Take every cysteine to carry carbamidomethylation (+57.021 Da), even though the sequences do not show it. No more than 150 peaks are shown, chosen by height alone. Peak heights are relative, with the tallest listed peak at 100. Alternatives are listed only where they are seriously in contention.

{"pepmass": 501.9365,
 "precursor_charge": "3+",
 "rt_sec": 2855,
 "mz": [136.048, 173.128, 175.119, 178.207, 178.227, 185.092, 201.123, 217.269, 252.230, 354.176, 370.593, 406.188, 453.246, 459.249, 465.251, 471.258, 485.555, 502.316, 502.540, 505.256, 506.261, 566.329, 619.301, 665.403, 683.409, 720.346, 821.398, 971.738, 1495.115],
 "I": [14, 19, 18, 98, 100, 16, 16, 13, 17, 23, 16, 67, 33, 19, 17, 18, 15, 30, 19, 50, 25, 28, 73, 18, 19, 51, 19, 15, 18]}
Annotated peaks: 175.119 is y1 +R | 406.188 is y3 +CA | 505.256 is y4 +V | 619.301 is y5 +N | 720.346 is y6 +T | 821.398 is y7 +T | 471.258 is b3 +EK(gg)V | 683.409 is b5 +LV | 354.176 is b2-H2O | 453.246 is b3-H2O | 566.329 is b4-H2O | 665.403 is b5-H2O | 173.128 is internal VT-CO | 201.123 is internal VT | 506.261 is y4 M+1
Match: EK(gg)VLVTTNVCAR
How sure: almost certain
PTMs: a diglycine remnant of ubiquitin on K2 | Theoretical neutral mass: 1502.7875 Da | Precursor mass error: +0.1 ppm | Matched intensity: 54% | Bonds covered: 7 of 11 | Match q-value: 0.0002 | Observed mass: 1502.788 Da

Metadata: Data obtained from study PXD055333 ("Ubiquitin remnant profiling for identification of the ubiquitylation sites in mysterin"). The sample comes from Homo sapiens. The sample: strain: HEK293T; material: cells; genotype: mysterin RING finger and RZ finger mutant (H4014N/H4509A) overexpression; extract: K-ε-GG ubiquitin remnant peptide enrichment. Protease used: trypsin. The spectra come from Orbitrap Fusion Lumos, and fragmentation was by HCD.